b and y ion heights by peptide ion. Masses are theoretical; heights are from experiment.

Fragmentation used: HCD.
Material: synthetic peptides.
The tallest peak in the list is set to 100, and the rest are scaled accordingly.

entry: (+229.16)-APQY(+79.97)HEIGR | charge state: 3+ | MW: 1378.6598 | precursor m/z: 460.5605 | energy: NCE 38
m/z, height (%), Ion
474.267, 100, y4
301.207, 95, b1
526.319, 95, b3
175.119, 68, y1
345.224, 63, y3
611.326, 56, y5
306.167, 54, y5++
540.237, 40, y8++
232.140, 34, y2
769.348, 32, b4
453.707, 23, b5++
518.229, 19, b6++
854.356, 13, y6
427.681, 10, y6++
398.260, 8, b2

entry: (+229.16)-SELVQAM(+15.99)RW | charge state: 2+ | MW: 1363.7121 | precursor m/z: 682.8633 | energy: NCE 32
m/z, height (%), Ion
658.397, 100, b4
559.329, 75, b3
786.456, 75, b5
446.245, 50, b2
857.493, 50, b6
580.818, 38, b8++
317.202, 25, b1
205.097, 12, y1
361.198, 12, y2

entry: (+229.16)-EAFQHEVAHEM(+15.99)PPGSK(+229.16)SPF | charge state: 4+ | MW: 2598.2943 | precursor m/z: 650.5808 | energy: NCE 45
m/z, height (%), Ion
486.243, 100, b6++
705.377, 85, b4
430.250, 46, b2
535.777, 46, b7++
577.318, 44, b3
571.296, 41, b8++
421.722, 35, b5++
263.139, 32, y2
948.535, 25, y7
971.478, 24, b6
359.213, 23, b1
1141.584, 16, b8
851.482, 15, y6
842.436, 13, b5
1070.547, 13, b7
474.771, 11, y7++
639.825, 11, b9++
1045.588, 11, y8
523.298, 9, y8++
794.461, 9, y5
704.346, 8, b10++
426.886, 7, b9+++
469.900, 3, b10+++
166.086, 2, y1
350.171, 2, y3
518.912, 1, b11+++
1125.573, 1, b16++

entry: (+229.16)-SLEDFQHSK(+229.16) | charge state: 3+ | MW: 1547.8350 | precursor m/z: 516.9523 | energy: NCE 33
m/z, height (%), Ion
463.308, 100, y2
674.356, 95, b4
600.367, 58, y3
300.687, 53, y3++
949.483, 35, b6
376.276, 30, y1
821.424, 26, b5
438.250, 19, y5++
559.329, 14, b3
543.775, 12, b7++
430.286, 7, b2
587.291, 7, b8++
495.764, 5, y6++
728.425, 5, y4
317.202, 2, b1
364.716, 2, y4++

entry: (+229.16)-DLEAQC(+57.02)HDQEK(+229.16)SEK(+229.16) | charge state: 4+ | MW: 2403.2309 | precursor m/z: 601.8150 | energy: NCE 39
m/z, height (%), Ion
661.372, 100, y7++
603.858, 67, y6++
587.324, 55, b3
729.901, 42, y8++
658.361, 39, b4
786.419, 36, b5
599.772, 27, b8++
809.917, 24, y9++
486.937, 21, y8+++
539.829, 21, y5++
475.308, 18, y4++
376.276, 15, y1
458.281, 15, b2
592.350, 15, y3
946.450, 15, b6
345.197, 12, b1
540.280, 9, y9+++
505.318, 6, y2
542.258, 6, b7++
606.645, 6, y11+++
663.801, 6, b9++
687.354, 6, y13+++
604.970, 3, b11+++
676.995, 3, b13+++
728.322, 3, b10++

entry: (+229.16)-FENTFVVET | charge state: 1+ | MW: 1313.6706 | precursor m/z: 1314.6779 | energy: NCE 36
m/z, height (%), Ion
721.372, 100, b4
868.440, 100, b5
620.324, 71, b3
506.281, 58, b2
967.509, 42, b6
377.239, 37, b1
1066.577, 10, b7
1195.620, 4, b8

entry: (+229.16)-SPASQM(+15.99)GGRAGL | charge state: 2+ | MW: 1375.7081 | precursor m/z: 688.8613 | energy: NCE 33
m/z, height (%), Ion
317.202, 100, b1
1060.520, 23, y11
530.764, 19, y11++
559.285, 18, b9++
700.383, 11, b5
485.292, 9, b3
530.305, 8, y6
572.324, 7, b4
594.803, 5, b10++
623.314, 5, b11++
260.160, 4, y3
189.123, 3, y2
847.418, 3, b6
892.431, 3, y9
132.102, 2, y1
473.283, 2, y5
414.255, 1, b2
416.262, 1, y4
805.398, 1, y8
961.461, 1, b8

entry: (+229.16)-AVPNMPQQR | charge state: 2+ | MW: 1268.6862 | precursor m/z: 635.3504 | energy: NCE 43
m/z, height (%), Ion
301.207, 100, b1
400.276, 75, b2
870.425, 52, y7
611.371, 43, b4
175.119, 38, y1
528.289, 18, y4
742.412, 18, b5
969.493, 14, y8
659.329, 8, y5
773.372, 7, y6